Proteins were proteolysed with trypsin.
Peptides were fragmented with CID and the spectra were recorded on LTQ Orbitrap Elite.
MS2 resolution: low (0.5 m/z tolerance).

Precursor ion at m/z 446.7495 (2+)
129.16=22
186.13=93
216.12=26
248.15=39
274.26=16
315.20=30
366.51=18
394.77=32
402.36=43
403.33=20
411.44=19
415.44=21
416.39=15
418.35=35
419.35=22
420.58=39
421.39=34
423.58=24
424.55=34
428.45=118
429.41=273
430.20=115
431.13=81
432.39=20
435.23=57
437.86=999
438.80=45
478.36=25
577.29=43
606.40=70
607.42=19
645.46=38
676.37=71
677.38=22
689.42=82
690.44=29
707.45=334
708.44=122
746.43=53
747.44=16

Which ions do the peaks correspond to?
[(129.16, "y(1)-H2O"), (186.13, "b(2)"), (248.15, "y(2)"), (418.35, "y(7)++"), (437.86, "prec-H2O++"), (478.36, "y(4)"), (606.40, "y(5)"), (607.42, "y(5) isotope"), (645.46, "b(6)"), (689.42, "y(6)-H2O"), (707.45, "y(6)"), (708.44, "y(6) isotope"), (746.43, "b(7)"), (747.44, "b(7) isotope")]

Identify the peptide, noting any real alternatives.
{"GKTQMVTK": "99%"}

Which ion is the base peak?
The m/z 437.86 peak is prec-H2O++, meaning the whole peptide after loss of water.

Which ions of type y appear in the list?
y2, y4, y5, y6 and y7.

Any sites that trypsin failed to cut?
1: after K2.